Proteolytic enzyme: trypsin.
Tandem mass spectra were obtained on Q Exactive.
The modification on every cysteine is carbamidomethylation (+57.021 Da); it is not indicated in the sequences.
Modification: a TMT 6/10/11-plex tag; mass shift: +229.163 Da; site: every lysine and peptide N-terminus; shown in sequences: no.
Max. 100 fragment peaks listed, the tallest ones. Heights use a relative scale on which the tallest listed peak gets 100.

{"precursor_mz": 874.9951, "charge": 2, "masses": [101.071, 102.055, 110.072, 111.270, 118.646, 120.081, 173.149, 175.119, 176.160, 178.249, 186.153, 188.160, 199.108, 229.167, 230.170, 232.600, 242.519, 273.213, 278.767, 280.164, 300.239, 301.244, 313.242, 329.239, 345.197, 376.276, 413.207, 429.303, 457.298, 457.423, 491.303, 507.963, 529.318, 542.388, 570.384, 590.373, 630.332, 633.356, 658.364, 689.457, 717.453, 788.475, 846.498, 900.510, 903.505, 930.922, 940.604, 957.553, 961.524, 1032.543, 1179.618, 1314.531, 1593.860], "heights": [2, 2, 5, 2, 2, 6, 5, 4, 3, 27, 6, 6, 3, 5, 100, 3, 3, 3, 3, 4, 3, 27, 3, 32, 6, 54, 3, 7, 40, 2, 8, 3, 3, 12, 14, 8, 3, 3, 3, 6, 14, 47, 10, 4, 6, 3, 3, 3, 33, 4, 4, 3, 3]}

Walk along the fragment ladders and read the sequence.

Neutral precursor mass: 1747.976 Da, from m/z 874.9951 at charge 2+.

y ions in order from the C-terminus, measured from water plus a proton (19.018):
y1 376.276: +357.258 = K(+229.16)
y2 491.303: +115.027 = D
y3 590.373: +99.070 = V
y5 788.475: +198.102 = maybe P + T; order not shown
y6 903.505: +115.030 = D
y7 1032.543: +129.038 = E
y8 1179.618: +147.075 = F
Spacing between the final y ion and MH+: 569.36 = residues left unassigned

b ions in order from the N-terminus, measured from a proton (1.007):
b1 329.239: +328.232 = V with the terminal +229.16
b2 457.298: +128.059 = Q
b3 570.384: +113.086 = L/I
b4 717.453: +147.069 = F
b5 846.498: +129.045 = E
b6 961.524: +115.026 = D

Putting the steps together: VQLFED{198.102}VDK. This is not a full sequence. I and L are not distinguished.

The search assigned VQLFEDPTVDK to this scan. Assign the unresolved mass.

Gap 198.102 -> PT (198.100)
Peptide mass: 1747.976 Da (calculated).

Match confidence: very strong
Peak assignments: [(101.071, "imm. Q"), (102.055, "imm. E"), (120.081, "imm. F"), (199.108, "int PT"), (230.170, "whole tag"), (301.244, "a1"), (329.239, "b1"), (376.276, "y1"), (413.207, "int DPTV"), (429.303, "a2"), (457.298, "b2"), (491.303, "y2"), (542.388, "a3"), (570.384, "b3"), (590.373, "y3"), (689.457, "a4"), (717.453, "b4"), (788.475, "y5"), (846.498, "b5"), (903.505, "y6"), (961.524, "b6"), (1032.543, "y7"), (1179.618, "y8")]